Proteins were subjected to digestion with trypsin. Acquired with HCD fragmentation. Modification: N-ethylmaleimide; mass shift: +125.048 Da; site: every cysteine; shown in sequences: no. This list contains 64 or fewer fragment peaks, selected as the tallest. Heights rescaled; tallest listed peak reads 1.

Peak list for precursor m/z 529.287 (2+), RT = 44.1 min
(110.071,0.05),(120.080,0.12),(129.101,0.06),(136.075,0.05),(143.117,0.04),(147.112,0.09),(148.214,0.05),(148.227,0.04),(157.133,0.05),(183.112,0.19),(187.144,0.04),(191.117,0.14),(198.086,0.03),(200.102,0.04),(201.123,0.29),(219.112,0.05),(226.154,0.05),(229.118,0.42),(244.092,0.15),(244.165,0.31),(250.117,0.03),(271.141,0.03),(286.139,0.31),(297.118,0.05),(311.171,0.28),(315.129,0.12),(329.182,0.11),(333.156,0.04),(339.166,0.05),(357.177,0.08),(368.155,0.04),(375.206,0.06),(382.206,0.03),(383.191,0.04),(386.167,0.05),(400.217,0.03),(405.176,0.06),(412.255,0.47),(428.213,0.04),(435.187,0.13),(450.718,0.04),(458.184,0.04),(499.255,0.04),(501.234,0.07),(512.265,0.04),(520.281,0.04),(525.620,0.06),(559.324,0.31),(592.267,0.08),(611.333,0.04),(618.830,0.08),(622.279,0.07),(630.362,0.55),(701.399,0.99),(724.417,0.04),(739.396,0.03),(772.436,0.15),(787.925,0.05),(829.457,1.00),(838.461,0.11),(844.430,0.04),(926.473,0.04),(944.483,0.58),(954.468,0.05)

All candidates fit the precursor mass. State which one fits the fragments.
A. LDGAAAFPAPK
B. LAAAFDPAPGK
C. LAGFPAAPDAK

Chosen: A (LDGAAAFPAPK).

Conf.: very strong, 99%
Peak annotations:
imm F 120.080
y1-H2O 129.101
y1 147.112
int(AF-CO) 191.117
int(GAA) 200.102
a2 201.123
int(AF) 219.112
y2-H2O 226.154
b2 229.118
int(DGA) 244.092
y2 244.165
int(GAAA) 271.141
b3 286.139
int(DGAA) 315.129
a4 329.182
b4-H2O 339.166
b4 357.177
a5 400.217
y4 412.255
b5 428.213
b6 499.255
prec-H2O^2+ 520.281
y5 559.324
y6 630.362
y7 701.399
y8 772.436
y9 829.457
y10-H2O 926.473
y10 944.483